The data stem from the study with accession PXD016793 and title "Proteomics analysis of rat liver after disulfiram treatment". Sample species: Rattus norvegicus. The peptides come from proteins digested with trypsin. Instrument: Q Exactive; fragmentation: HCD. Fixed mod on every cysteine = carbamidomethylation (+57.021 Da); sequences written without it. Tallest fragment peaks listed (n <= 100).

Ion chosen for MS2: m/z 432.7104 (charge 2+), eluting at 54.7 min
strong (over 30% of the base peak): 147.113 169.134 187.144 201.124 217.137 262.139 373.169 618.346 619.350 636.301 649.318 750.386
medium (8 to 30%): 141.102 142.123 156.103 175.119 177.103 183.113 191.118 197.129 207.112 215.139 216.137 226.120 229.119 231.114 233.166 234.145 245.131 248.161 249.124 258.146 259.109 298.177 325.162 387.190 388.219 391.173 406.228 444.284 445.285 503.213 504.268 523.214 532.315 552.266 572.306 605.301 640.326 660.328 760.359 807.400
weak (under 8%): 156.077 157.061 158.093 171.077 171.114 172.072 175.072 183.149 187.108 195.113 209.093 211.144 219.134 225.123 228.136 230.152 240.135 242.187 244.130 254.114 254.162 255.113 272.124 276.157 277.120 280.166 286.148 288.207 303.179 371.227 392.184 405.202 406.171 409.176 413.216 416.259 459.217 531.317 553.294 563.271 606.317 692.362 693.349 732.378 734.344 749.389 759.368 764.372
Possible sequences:
- DILNM[Oxidation]DK 0.99
Modified residues: oxidation on M5
Elemental formula: C35H61N9O14S
Mass error: +0.4 ppm
Explained intensity: 20%
Cleavages seen: 6 of 6
Organism: Rattus norvegicus
Precursor neutral mass: 863.406 Da
Order taken from the database: none
Fragment annotation: 147.113 is y(1), 201.124 is a(2), 229.119 is b(2), 244.130 is y(2)-18, 262.139 is y(2), 409.176 is y(3), 459.217 is y(4)-64, 523.214 is y(4), 572.306 is y(5)-64, 636.301 is y(5), 749.389 is y(6)